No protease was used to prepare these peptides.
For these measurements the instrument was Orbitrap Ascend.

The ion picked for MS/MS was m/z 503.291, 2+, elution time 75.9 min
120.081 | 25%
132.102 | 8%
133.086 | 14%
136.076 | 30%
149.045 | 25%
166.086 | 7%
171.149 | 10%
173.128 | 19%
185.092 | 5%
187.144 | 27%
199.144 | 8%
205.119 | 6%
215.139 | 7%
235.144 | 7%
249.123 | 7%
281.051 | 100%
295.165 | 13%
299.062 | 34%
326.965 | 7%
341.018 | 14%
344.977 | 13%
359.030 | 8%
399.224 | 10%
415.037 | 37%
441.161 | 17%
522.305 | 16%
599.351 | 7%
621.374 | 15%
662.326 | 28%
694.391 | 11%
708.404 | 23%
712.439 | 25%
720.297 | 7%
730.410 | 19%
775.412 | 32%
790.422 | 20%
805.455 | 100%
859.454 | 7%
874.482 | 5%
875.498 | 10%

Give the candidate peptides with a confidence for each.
{"SLPSVVFTR": "very strong"}

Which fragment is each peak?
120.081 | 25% F immonium
132.102 | 8% unassigned
133.086 | 14% unassigned
136.076 | 30% unassigned
149.045 | 25% unassigned
166.086 | 7% unassigned
171.149 | 10% unassigned
173.128 | 19% a2
185.092 | 5% unassigned
187.144 | 27% unassigned
199.144 | 8% unassigned
205.119 | 6% unassigned
215.139 | 7% unassigned
235.144 | 7% unassigned
249.123 | 7% unassigned
281.051 | 100% unassigned
295.165 | 13% unassigned
299.062 | 34% unassigned
326.965 | 7% unassigned
341.018 | 14% unassigned
344.977 | 13% unassigned
359.030 | 8% unassigned
399.224 | 10% unassigned
415.037 | 37% unassigned
441.161 | 17% unassigned
522.305 | 16% y4
599.351 | 7% unassigned
621.374 | 15% y5
662.326 | 28% unassigned
694.391 | 11% unassigned
708.404 | 23% y6
712.439 | 25% unassigned
720.297 | 7% unassigned
730.410 | 19% b7
775.412 | 32% unassigned
790.422 | 20% unassigned
805.455 | 100% y7
859.454 | 7% unassigned
874.482 | 5% unassigned
875.498 | 10% unassigned